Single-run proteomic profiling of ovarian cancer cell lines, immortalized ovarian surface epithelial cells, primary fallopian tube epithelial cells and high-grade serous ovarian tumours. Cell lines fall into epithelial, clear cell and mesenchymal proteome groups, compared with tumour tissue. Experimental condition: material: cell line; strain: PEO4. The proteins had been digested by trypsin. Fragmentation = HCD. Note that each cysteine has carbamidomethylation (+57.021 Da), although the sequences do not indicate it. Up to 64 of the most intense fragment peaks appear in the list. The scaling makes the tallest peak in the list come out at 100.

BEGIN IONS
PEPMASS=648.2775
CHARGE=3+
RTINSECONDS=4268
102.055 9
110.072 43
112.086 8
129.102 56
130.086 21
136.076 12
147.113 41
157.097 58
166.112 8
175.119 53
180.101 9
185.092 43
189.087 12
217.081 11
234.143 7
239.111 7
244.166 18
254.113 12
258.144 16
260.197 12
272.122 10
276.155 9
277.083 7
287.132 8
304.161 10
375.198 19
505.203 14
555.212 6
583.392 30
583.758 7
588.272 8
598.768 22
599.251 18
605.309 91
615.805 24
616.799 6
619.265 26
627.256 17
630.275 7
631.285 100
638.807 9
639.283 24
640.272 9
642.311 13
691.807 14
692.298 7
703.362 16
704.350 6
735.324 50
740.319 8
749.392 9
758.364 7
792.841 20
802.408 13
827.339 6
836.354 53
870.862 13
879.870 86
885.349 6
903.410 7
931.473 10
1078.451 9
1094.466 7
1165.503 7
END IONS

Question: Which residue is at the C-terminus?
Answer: Arginine (R)

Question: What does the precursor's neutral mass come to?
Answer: It is 1941.811 Da, since (m/z − 1.00728) × 3 gives that value.

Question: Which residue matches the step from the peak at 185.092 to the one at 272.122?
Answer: Here the gap is 87.030, a match for serine (S) with its residue mass of 87.032.

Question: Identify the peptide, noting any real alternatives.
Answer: SPSSDSWTCADTSTERR
P(correct): 99%

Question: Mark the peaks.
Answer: 175.12 y1; 166.11 y2++; 749.39 y6; 375.20 y6++; 598.77 y10++; 691.81 y11++; 735.32 y12++; 792.84 y13++; 836.35 y14++; 879.87 y15++; 619.27 y16+++; 185.09 b2; 272.12 b3; 1078.45 y9-NH3; 870.86 y15-H2O++; 254.11 b3-H2O; 157.10 a2; 102.06 imm(E); 112.09 imm(R-NH3)